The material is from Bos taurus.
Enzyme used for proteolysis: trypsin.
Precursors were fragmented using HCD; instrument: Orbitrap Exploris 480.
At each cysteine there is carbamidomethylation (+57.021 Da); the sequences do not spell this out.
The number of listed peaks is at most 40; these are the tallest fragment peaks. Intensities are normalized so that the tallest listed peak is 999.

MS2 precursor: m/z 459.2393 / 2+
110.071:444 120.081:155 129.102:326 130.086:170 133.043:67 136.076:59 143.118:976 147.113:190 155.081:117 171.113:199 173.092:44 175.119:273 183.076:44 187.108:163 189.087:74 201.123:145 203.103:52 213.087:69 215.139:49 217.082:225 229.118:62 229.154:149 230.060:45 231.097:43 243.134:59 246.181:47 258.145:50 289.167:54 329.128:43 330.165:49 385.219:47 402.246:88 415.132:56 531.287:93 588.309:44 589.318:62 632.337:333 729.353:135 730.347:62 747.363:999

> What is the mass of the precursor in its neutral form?
Result 916.464 Da; calc: (m/z − 1.00728) × 2.

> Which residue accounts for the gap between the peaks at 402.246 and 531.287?
Difference 129.041, in line with glutamate (E) (residue mass 129.043).

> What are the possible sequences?
AVDTENIR
Match probability: 98%

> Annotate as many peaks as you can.
a2 143.118; b2 171.113; y1 175.119; internal DT-CO 189.087; internal TE-CO 203.103; internal TE-H2O 213.087; internal DT 217.082; internal TE 231.097; a3 258.145; y3-NH3 385.219; y3 402.246; y4 531.287; y5 632.337; y6-H2O 729.353; y6 747.363

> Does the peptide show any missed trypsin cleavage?
Zero missed sites.

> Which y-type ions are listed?
y1, y3, y4, y5 and y6.

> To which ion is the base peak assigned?
Peak at m/z 747.363, assigned y6: the last 6 residues (DTENIR), charge 1+.

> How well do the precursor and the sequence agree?
The deviation from the calculated m/z of 459.2380 is +2.9 ppm.